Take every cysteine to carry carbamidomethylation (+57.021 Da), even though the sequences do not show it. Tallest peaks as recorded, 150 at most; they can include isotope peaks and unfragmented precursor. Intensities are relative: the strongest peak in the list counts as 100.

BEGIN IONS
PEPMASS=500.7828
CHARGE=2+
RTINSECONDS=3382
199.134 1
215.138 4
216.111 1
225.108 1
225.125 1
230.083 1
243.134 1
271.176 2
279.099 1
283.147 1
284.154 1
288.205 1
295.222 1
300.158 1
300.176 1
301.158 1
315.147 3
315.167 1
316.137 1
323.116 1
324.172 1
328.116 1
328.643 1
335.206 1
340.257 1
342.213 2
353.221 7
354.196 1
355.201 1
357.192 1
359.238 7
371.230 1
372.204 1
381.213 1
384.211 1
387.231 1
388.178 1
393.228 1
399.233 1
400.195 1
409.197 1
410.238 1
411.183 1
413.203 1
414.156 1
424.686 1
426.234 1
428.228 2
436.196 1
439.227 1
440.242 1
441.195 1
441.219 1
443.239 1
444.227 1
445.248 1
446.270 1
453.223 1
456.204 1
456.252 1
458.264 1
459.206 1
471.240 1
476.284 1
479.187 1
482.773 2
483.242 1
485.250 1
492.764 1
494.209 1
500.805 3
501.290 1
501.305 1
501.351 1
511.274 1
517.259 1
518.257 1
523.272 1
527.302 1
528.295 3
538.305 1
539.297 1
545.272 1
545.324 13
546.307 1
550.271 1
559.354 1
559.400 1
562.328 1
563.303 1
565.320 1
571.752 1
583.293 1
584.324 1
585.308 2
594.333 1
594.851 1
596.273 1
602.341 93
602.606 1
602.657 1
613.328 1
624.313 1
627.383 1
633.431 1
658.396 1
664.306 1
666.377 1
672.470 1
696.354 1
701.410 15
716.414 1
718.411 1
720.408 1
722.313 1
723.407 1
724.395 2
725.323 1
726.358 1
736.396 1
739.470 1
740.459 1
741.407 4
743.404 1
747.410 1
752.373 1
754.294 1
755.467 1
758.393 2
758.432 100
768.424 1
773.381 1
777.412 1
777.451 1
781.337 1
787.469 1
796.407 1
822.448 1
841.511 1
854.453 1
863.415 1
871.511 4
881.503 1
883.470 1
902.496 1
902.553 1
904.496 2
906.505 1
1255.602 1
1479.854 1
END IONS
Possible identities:
#1 ELGVGWAIR [0.70]
#2 ELGVGWALR [0.30]
Measured neutral mass: 999.551 Da
Identified fragments (top candidate): a2 at 215.138; b2-H2O at 225.125; b2 at 243.134; y2-NH3 at 271.176; y2 at 288.205; b3 at 300.158; internal-GWA at 315.147; y3-NH3 at 342.213; y3 at 359.238; b4-H2O at 381.213; internal-GVGW at 400.195; internal-GWAI at 428.228; b5 at 456.252; y4-NH3 at 528.295; y4 at 545.324; y5-NH3 at 585.308; y5 at 602.341; b6-H2O at 624.313; y6 at 701.410; y7-NH3 at 741.407; y7 at 758.432; y8 at 871.511

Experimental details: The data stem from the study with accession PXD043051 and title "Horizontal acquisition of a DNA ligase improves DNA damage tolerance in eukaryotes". The sample material stems from Adineta vaga. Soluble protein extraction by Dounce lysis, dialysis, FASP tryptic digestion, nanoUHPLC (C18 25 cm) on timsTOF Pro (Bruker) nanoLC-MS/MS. The sample: material: whole animal soluble protein extract. The sample was digested using trypsin. These spectra were measured on timsTOF Pro.